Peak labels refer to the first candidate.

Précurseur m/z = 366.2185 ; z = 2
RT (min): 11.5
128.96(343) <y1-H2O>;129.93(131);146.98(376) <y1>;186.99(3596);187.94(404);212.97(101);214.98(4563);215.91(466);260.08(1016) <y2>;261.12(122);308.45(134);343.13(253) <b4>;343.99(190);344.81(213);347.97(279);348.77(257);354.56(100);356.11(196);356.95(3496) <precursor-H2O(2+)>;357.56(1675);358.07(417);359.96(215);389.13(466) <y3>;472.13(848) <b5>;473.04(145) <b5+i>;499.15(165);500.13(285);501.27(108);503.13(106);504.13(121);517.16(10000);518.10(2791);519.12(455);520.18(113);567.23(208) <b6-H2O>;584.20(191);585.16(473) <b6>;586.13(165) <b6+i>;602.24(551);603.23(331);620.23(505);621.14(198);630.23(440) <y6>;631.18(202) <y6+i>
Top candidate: TGIAEIK
Confidence: 20%
Other contenders: ELASALK (confidence 10%)
The fragments do not clearly separate these candidates.
Neutral mass: 730.422 Da

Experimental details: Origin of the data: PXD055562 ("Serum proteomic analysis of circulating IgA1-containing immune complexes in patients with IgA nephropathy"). Sampled organism(s): Homo sapiens. The proteins underwent trypsin digestion. MS instrument: LTQ Orbitrap Velos. Fragment m/z values are accurate only to about 0.5.